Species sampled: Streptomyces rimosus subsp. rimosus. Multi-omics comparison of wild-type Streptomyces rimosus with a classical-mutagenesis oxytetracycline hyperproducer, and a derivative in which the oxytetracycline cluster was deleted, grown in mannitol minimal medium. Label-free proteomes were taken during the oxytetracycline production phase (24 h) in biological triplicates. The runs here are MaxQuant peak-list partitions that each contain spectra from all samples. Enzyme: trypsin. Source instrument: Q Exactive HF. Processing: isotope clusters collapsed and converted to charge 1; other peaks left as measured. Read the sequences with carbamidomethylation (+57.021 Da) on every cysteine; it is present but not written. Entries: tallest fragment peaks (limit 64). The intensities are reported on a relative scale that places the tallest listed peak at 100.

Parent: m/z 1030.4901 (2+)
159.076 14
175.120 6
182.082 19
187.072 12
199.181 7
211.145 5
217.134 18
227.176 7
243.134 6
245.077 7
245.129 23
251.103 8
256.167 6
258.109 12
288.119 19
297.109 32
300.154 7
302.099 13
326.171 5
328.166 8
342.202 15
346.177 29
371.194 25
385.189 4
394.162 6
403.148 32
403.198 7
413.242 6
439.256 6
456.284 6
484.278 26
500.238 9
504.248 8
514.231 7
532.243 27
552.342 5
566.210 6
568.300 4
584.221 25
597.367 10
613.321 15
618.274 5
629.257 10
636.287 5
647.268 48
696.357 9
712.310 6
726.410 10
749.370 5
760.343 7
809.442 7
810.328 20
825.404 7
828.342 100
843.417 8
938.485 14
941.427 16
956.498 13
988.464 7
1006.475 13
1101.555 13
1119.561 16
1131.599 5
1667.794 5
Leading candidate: LLDAALETEYLPFTGEDY, 99%
Molecular formula: C95H138N18O33 | Precursor mass error: -0.8 ppm | Intensity explained: 80% | Backbone bonds with an ion: 12 of 17 | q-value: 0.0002 | Species: Streptomyces rimosus
Identified fragments:
internal TG 159.076
y1+ 182.082
internal DA 187.072
a2+ 199.181
internal LP 211.145
internal PF-CO 217.134
b2+ 227.176
internal LE 243.134
internal ED 245.077
internal PF 245.129
internal AAL 256.167
internal DAA 258.109
internal TGE 288.119
y2+ 297.109
internal LDA 300.154
internal GED 302.099
internal PFT-H2O 328.166
b3+ 342.202
internal PFT 346.177
internal LDAA 371.194
internal TEY 394.162
internal TGED 403.148
internal PFTG 403.198
b4+ 413.242
a5+ 456.284
b5+ 484.278
internal PFTGE 532.243
y5-H2O+ 566.210
y5+ 584.221
b6+ 597.367
internal PFTGED 647.268
b7+ 726.410
b8-H2O+ 809.442
y7-H2O+ 810.328
y7+ 828.342
b9-H2O+ 938.485
y8+ 941.427
b9+ 956.498
b10-H2O+ 1101.555
b10+ 1119.561